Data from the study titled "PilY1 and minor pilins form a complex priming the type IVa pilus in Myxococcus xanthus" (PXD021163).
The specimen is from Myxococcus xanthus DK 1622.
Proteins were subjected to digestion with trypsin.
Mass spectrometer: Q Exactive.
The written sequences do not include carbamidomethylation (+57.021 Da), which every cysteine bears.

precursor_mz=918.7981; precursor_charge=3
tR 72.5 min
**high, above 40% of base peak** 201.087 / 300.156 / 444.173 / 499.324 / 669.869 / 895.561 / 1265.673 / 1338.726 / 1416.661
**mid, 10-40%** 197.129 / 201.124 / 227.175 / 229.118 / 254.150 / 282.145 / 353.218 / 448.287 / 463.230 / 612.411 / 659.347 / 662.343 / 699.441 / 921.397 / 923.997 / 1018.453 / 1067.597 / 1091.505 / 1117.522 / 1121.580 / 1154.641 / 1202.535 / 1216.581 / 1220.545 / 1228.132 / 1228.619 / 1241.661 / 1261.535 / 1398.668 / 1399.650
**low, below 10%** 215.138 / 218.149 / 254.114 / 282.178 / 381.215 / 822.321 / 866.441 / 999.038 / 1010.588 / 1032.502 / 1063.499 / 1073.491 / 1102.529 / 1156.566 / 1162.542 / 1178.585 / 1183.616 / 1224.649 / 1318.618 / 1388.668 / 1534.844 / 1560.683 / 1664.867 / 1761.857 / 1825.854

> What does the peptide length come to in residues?
27 residues.

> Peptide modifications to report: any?
No.

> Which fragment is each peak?
y2 = 218.149 | y5 = 499.324 | y6 = 612.411 | y7 = 699.441 | y9 = 895.561 | y9²⁺ = 448.287 | y10 = 1010.588 | y11 = 1067.597 | y12 = 1154.641 | y13 = 1241.661 | y14 = 1338.726 | y14²⁺ = 669.869 | y16 = 1534.844 | y20²⁺ = 999.038 | y23²⁺ = 1178.585 | y24²⁺ = 1228.132 | b2 = 201.087 | b3 = 300.156 | b10 = 1091.505 | b11 = 1220.545 | b13 = 1416.661 | y2-NH3 = 201.124 | y13-NH3 = 1224.649 | b3-H2O = 282.145 | b4-H2O = 381.215 | b10-H2O = 1073.491 | b11-H2O = 1202.535 | b13-H2O = 1398.668 | a10 = 1063.499 | a13 = 1388.668 | int(PV) = 197.129 | int(VE) = 229.118 | int(PALA) = 353.218 | int(PSSGD) = 444.173 | int(EPHV) = 463.230 | int(PHVEPV) = 659.347

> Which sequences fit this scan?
{"EAVVDDEPHVEPVPSSGDPVSLPALAK": 0.99}

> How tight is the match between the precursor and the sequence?
Error -1.3 ppm vs. calculated m/z 918.7993.

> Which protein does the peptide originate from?
SNF2/helicase domain protein (MXAN_5351, Q1D1H2), residues 128 to 154.